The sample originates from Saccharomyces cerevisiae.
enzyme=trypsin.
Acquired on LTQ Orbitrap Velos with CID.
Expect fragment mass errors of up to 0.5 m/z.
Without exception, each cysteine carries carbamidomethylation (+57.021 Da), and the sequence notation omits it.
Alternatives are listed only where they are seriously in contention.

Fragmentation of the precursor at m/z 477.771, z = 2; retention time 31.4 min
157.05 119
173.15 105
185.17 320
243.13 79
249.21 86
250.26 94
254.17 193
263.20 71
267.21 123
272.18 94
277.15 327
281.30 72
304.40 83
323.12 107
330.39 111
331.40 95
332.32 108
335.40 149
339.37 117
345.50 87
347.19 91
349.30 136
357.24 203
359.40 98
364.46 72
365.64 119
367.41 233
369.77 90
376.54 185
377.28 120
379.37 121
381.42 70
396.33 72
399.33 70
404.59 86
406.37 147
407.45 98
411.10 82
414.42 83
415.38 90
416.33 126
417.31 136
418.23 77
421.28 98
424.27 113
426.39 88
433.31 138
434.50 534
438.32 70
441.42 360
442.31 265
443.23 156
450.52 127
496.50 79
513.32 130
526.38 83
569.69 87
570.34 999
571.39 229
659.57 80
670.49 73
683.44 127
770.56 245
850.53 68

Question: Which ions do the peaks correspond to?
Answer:
m/z 267.21: y2
m/z 513.32: y4
m/z 570.34: y5
m/z 683.44: y6
m/z 770.56: y7
m/z 434.50: y8²⁺
m/z 185.17: b2
m/z 272.18: b3
m/z 249.21: y2-H2O
m/z 850.53: y8-NH3
m/z 254.17: b3-H2O
m/z 424.27: b5-H2O
m/z 670.49: b7-H2O
m/z 157.05: a2
m/z 571.39: y5 iso1

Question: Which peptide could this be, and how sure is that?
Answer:
1) SPSIGFVNK(+6) | 0.99